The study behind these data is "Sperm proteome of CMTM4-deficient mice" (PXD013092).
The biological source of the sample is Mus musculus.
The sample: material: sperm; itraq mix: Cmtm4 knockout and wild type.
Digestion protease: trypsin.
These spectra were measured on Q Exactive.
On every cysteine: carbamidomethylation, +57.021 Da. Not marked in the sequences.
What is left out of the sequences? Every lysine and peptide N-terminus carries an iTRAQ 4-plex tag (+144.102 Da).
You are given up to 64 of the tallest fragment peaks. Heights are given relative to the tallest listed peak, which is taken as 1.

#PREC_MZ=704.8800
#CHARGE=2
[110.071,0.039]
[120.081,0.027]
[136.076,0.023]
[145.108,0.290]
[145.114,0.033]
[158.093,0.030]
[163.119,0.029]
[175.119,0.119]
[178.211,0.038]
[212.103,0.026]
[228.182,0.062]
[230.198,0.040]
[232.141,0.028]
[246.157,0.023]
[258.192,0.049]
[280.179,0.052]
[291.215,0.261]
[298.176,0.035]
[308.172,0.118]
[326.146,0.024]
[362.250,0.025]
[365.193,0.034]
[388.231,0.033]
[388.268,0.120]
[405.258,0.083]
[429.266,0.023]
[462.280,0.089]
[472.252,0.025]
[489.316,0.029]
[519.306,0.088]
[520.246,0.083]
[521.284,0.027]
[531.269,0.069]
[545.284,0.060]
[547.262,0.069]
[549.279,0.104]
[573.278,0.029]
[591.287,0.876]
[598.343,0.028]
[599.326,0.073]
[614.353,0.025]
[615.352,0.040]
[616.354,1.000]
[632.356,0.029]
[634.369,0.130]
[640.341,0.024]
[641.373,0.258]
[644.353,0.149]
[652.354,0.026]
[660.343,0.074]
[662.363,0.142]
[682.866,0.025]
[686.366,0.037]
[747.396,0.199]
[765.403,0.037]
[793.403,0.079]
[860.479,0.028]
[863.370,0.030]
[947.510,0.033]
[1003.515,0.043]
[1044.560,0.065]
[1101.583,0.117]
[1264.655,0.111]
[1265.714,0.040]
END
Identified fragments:
- 291.22: y1
- 405.26: y2
- 462.28: y3
- 519.31: y4
- 616.35: y5
- 747.40: y6
- 860.48: y7
- 947.51: y8
- 1044.56: y9
- 1101.58: y10
- 308.17: b1
- 365.19: b2
- 549.28: b4
- 662.36: b5
- 793.40: b6
- 388.23: y2-NH3
- 599.33: y5-NH3
- 531.27: b4-H2O
- 644.35: b5-H2O
- 280.18: a1
- 521.28: a4
- 634.37: a5
- 212.10: int(PGG)
- 298.18: int(PSL)
- 326.15: int(PGGN)
- 136.08: imm(Y)
- 145.11: intact tag
Best match: YGPSLMPGGNK (high, 99%)
Share of listed intensity explained: 56%
Taxon: Mus musculus
Neutral mass: 1407.745 Da
Order not shown by the fragments: none